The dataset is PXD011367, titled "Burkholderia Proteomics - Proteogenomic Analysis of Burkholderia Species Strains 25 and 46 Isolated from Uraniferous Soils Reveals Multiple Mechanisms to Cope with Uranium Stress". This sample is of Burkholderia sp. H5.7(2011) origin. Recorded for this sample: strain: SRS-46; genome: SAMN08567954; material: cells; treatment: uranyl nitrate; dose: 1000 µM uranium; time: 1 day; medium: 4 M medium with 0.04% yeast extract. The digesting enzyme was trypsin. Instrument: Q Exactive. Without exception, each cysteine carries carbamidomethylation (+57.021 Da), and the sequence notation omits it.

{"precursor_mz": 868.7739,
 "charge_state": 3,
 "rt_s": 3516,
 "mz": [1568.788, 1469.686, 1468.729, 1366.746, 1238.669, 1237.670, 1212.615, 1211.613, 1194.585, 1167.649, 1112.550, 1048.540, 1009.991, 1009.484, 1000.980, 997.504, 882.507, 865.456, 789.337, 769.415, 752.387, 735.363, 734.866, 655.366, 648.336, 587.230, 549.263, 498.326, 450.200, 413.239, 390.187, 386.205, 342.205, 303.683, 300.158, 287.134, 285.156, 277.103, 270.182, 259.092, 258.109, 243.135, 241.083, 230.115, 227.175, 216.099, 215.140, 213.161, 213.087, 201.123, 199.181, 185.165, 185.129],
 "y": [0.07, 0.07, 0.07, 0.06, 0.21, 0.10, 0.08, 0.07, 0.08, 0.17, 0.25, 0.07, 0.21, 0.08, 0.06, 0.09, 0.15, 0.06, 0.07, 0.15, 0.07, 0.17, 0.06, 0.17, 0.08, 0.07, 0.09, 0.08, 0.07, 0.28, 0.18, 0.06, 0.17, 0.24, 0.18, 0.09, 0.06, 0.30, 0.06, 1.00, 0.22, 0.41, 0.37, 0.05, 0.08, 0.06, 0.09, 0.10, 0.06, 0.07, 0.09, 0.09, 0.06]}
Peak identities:
259.092 → y2-H2O
243.135 → int(LE)
277.103 → y2
413.239 → b4
1112.550 → b10
258.109 → int(QE)
300.158 → int(LDA)
342.205 → b3
655.366 → b6
882.507 → b8
769.415 → b7
213.161 → int(VI)
215.140 → int(LE-CO)
287.134 → int(TNA)
199.181 → a2
185.165 → int(VI-CO)
227.175 → b2
1194.585 → b11-NH3
1212.615 → b11 13C
752.387 → b7-NH3
1211.613 → b11
1468.729 → b13
450.200 → int(YTNA)
386.205 → int(TNAV)
185.129 → int(AL)
865.456 → b8-NH3
216.099 → int(TN)
285.156 → int(NAV)
230.115 → int(QE-CO)
Call: LLDALENLDDVQEVYTNAVIVEE (high)
Modifications: none; Chemical formula: C114H182N26O43; Theoretical neutral mass: 2603.2854 Da; Mass error: +5.5 ppm; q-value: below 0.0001; Protein: Probable transcriptional regulatory protein DM43_5107 (DM43_5107, A0AA88Z454)